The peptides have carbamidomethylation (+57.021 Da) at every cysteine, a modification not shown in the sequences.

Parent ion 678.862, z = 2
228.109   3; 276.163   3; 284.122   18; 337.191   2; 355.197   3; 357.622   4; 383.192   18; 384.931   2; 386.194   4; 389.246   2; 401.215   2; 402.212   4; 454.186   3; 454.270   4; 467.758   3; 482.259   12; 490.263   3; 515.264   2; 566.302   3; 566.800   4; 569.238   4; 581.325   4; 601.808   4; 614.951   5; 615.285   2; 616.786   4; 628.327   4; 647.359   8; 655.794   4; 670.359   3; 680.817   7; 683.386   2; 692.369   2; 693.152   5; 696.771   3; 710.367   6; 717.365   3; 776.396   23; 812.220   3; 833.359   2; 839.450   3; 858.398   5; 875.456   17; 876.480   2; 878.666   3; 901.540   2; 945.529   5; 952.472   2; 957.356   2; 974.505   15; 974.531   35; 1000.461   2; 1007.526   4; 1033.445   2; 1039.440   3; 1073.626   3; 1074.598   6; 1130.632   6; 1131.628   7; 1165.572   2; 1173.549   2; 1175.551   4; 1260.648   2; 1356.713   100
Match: PEGVVVEPFLDR
Conf.: 0.99
Other candidates: n/a
Modifications: none
Intensity explained: 60%
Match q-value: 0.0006
Protein match: Cobalt-zinc-cadmium resistance protein CzcA (SAMN05444388_1253, A0A1M6Y2J2)
Protein positions: 320-331
Termini: one end was not made by the enzyme
Residues whose order the peaks leave open: P1-E2, P8-R12
Assigned peaks:
228.109   3 = ?; 276.163   3 = ?; 284.122   18 = b3; 337.191   2 = ?; 355.197   3 = a4; 357.622   4 = ?; 383.192   18 = b4; 384.931   2 = ?; 386.194   4 = ?; 389.246   2 = ?; 401.215   2 = ?; 402.212   4 = ?; 454.186   3 = ?; 454.270   4 = ?; 467.758   3 = ?; 482.259   12 = b5; 490.263   3 = ?; 515.264   2 = ?; 566.302   3 = ?; 566.800   4 = ?; 569.238   4 = ?; 581.325   4 = b6; 601.808   4 = ?; 614.951   5 = ?; 615.285   2 = ?; 616.786   4 = ?; 628.327   4 = ?; 647.359   8 = y5; 655.794   4 = ?; 670.359   3 = parent-NH3^2+; 680.817   7 = ?; 683.386   2 = ?; 692.369   2 = b7-H2O; 693.152   5 = ?; 696.771   3 = ?; 710.367   6 = b7; 717.365   3 = ?; 776.396   23 = y6; 812.220   3 = ?; 833.359   2 = ?; 839.450   3 = ?; 858.398   5 = ?; 875.456   17 = y7; 876.480   2 = ?; 878.666   3 = ?; 901.540   2 = ?; 945.529   5 = ?; 952.472   2 = ?; 957.356   2 = ?; 974.505   15 = ?; 974.531   35 = y8; 1000.461   2 = ?; 1007.526   4 = ?; 1033.445   2 = ?; 1039.440   3 = ?; 1073.626   3 = ?; 1074.598   6 = ?; 1130.632   6 = y10; 1131.628   7 = y10 isotope; 1165.572   2 = ?; 1173.549   2 = ?; 1175.551   4 = ?; 1260.648   2 = ?; 1356.713   100 = parent

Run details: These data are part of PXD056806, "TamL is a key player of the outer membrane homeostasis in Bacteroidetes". Taxon: Flavobacterium johnsoniae. Recorded for this sample: medium: CYE medium. Proteins were digested with trypsin. The measurements were made on timsTOF Pro.